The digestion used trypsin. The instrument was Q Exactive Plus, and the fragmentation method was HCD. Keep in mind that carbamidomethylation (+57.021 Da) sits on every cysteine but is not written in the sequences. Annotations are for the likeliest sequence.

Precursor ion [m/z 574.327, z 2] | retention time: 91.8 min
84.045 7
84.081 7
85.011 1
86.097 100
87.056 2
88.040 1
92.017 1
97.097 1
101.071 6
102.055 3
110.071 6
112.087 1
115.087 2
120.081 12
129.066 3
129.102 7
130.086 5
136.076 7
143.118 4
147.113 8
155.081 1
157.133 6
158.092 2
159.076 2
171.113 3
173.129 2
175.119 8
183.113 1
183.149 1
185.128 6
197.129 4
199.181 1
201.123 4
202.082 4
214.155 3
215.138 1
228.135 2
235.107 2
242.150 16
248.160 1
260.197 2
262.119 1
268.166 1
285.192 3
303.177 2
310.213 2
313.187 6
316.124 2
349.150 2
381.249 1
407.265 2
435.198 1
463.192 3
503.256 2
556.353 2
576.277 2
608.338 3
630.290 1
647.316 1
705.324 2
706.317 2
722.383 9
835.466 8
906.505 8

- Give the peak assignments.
  y1+: 147.113
y2+: 260.197
y3+: 407.265
y5+: 608.338
y6+: 722.383
y7+: 835.466
y8+: 906.505
b2+: 129.066
b3+: 242.150
b4+: 313.187
y1-H2O+: 129.102
y1-NH3+: 130.086
a2+: 101.071
a3+: 214.155
a4+: 285.192
internal GI-CO: 143.118
internal IA-CO: 157.133
internal GI: 171.113
internal IA: 185.128
internal NS: 202.082
internal LN: 228.135
internal NF: 262.119
internal NSN: 316.124
internal SNF: 349.150
internal NSNF: 463.192
imm K-NH3: 84.081
imm L/I: 86.097
imm N: 87.056
imm F: 120.081

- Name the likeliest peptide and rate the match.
  AGIALNSNFIK
ID confidence: near certain
Alternatives: none close

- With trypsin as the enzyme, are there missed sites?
  No missed cleavages.

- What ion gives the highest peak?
  m/z 86.097: imm L/I, the immonium ion of leucine or isoleucine.